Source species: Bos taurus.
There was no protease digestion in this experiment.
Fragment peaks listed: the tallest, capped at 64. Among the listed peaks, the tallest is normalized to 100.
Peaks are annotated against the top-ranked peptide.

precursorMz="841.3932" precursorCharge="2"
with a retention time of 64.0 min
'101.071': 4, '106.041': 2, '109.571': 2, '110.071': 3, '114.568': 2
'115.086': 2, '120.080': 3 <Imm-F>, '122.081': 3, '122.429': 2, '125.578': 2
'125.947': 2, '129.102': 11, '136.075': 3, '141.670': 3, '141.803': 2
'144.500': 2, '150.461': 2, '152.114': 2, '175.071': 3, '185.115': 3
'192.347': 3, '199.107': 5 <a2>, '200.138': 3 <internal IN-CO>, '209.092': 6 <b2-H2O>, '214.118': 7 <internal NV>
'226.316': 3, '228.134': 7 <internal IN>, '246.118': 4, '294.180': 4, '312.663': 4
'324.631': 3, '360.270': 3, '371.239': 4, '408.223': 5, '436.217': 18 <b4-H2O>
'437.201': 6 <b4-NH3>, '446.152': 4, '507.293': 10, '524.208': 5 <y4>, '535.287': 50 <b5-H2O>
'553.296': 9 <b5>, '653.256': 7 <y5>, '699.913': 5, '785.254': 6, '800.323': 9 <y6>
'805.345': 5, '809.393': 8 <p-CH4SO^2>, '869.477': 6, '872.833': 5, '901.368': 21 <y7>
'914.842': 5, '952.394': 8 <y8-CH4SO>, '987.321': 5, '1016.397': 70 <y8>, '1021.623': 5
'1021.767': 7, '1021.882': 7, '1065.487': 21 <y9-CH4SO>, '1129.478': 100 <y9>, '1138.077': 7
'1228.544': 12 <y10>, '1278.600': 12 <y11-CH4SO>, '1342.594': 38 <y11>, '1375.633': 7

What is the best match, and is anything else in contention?
EPINVIDTFEM[Oxidation]RDS
Assignment confidence: confident, 99%